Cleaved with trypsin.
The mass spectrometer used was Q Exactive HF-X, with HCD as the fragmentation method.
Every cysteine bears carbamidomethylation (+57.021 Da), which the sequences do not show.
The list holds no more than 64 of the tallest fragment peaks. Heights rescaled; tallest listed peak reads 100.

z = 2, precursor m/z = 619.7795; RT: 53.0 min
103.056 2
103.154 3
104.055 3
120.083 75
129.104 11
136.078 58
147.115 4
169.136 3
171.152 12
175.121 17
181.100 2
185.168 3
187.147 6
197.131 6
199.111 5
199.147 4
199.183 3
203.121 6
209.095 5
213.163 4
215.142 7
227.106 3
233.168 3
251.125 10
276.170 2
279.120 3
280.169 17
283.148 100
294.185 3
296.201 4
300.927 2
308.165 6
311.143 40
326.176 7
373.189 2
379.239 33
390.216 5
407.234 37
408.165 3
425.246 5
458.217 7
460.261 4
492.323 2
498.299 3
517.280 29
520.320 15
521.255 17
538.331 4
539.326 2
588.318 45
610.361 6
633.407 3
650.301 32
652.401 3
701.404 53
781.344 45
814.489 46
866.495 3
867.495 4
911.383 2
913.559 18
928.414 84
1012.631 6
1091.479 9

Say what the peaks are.
y1 at 175.121; y2 at 276.170; y3 at 390.216; y4 at 521.255; y5 at 650.301; y6 at 781.344; y7 at 928.414; y8 at 1091.479; b2 at 311.143; b3 at 458.217; y3-NH3 at 373.189; y7-NH3 at 911.383; a2 at 283.148; internal-FM-CO at 251.125; internal-FM at 279.120; internal-FME at 408.165; M immonium at 104.055; F immonium at 120.083; Y immonium at 136.078

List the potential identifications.
FYFMEMNTR
Chance of being right: 99%

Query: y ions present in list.
y1, y2, y3, y4, y5, y6, y7 and y8.

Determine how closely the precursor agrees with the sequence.
Error in ppm: +14.9 (calculated m/z 619.7703).

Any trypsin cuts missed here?
None.